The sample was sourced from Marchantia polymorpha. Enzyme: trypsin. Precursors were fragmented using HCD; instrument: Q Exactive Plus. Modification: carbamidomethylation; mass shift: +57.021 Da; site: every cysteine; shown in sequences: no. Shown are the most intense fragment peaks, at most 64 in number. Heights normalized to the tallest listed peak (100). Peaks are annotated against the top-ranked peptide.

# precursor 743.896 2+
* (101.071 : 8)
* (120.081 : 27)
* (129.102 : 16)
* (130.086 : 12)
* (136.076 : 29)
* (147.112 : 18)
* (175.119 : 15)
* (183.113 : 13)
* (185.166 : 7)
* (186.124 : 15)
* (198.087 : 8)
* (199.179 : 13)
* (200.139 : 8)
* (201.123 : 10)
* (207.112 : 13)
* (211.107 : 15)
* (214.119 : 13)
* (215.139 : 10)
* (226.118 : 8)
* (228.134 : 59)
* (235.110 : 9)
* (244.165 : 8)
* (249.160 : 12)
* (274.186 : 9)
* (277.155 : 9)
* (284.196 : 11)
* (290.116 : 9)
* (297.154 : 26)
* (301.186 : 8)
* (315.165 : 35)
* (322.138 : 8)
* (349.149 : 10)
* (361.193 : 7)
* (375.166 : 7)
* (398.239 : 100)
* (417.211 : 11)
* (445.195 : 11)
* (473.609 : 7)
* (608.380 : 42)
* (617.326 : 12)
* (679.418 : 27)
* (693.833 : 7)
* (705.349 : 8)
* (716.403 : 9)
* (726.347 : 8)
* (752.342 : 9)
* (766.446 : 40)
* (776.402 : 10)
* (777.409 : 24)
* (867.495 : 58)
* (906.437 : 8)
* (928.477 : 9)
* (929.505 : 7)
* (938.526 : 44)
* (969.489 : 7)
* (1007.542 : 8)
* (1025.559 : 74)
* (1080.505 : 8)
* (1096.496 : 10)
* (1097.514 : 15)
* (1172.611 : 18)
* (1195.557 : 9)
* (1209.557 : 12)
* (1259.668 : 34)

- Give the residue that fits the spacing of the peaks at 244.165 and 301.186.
  The observed gap, 57.021, agrees with the residue mass of glycine (G), 57.021.

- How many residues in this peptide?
  Residues: 15.

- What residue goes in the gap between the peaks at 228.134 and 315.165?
  The step is 87.031; serine (S) has residue mass 87.032 and matches it.

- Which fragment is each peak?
  y4: 398.239
y11: 1025.559
b2: 228.134
y9: 867.495
y10: 938.526
y6: 608.380
y8: 766.446
b3: 315.165
y13: 1259.668
y7: 679.418
imm F: 120.081
b3-H2O: 297.154
y1: 147.112
y1-H2O: 129.102
b2-NH3: 211.107
y1-NH3: 130.086
NSF internal: 349.149
y11-H2O: 1007.542
y3: 301.186
y2: 244.165
a2: 200.139
SFS internal: 322.138

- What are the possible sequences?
  #1 INSFSATSAPLPGPK - very strong

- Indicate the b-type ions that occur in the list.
  b2 and b3.

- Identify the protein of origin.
  BZIP domain-containing protein (AXG93_1154s1200, A0A176WTN6), residues 184 to 198; number of other genes with the same peptide: 1.